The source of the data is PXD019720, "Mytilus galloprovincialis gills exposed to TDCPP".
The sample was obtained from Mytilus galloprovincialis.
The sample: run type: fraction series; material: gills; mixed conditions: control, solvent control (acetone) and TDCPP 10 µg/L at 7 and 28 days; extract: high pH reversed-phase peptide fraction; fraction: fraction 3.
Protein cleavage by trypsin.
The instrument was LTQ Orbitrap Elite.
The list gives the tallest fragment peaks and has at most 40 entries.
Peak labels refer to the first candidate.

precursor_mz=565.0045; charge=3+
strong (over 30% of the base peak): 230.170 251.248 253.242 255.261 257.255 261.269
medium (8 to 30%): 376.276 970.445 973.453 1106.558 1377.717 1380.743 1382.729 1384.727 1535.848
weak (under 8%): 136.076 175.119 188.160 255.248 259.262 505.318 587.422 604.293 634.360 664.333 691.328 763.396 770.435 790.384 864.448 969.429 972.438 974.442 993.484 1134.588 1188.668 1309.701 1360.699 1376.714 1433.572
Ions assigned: 230.170 cleaved tag; 376.276 y1; 505.318 y2; 587.422 b1; 634.360 y3; 763.396 y4; 864.448 y5; 993.484 y6; 1106.558 y7; 1188.668 b6
Interpretation: (+229.16)-K(+229.16)LETEEEK(+229.16)
Confidence: fairly high
Molecular formula: C66[13C]12H132N13[15N]3O24
Error: +0.2 ppm
Matched intensity: 14%
Cleavages seen: 7 of 7
Source protein: Dynein regulatory complex subunit 2 (MGAL_10B079140, A0A8B6DBU9)
Residues: 360-367
Neutral mass: 1691.992 Da
Order not shown by the fragments: none